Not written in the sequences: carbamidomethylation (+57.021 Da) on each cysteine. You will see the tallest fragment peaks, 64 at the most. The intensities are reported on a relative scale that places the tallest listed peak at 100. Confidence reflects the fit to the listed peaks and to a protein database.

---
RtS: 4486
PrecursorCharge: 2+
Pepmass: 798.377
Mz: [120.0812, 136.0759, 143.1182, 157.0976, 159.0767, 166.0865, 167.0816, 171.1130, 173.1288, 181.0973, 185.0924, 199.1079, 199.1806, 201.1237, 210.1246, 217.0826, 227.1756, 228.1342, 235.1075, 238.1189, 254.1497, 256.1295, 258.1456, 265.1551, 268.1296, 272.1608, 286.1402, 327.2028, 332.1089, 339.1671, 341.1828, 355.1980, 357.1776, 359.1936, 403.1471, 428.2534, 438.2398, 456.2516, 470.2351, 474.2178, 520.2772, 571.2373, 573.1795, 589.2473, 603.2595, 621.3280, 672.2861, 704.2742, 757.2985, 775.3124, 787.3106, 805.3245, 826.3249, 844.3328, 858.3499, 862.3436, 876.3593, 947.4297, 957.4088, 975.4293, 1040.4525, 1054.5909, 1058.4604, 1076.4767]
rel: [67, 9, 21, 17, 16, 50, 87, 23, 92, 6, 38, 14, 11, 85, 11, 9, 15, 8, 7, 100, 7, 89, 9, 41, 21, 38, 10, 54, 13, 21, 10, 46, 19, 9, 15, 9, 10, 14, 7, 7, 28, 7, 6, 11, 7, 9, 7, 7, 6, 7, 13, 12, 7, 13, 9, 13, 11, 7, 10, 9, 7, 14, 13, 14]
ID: SLASEDSDGLTPSAVF, 0.99
Modifications: none
Share of listed intensity explained: 62%
Bonds covered: 10 of 15
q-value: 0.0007
Fragment ions:
| m/z | ion |
|---|---|
| 238.1189 | internal PSA-H2O |
| 173.1288 | a2 |
| 256.1295 | internal PSA |
| 201.1237 | b2 |
| 120.0812 | immonium F |
| 166.0865 | y1 |
| 355.1980 | internal PSAV |
| 265.1551 | y2 |
| 272.1608 | b3 |
| 520.2772 | y5 |
| 357.1776 | internal TPSA |
| 403.1471 | internal ASED |
| 1076.4767 | b11 |
| 332.1089 | internal SED |
| 844.3328 | b9-H2O |
| 787.3106 | b8-H2O |
| 862.3436 | b9 |
| 1058.4604 | b11-H2O |
| 805.3245 | b8 |
| 341.1828 | b4-H2O |
| 286.1402 | internal DGL |
| 957.4088 | b10-H2O |
| 258.1456 | internal SAV |
| 359.1936 | b4 |
| 975.4293 | b10 |
| 621.3280 | y6 |
| 947.4297 | a10 |
| 254.1497 | b3-H2O |
| 603.2595 | b6 |
| 672.2861 | b7-H2O |

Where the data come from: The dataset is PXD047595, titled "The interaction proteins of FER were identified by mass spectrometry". The sample originates from Arabidopsis thaliana. Sample details: genotype: FER-GFP transgenic; treatment: FER-GFP pull-down. The sample was digested using trypsin. Instrument: Q Exactive Plus (fragmentation by HCD).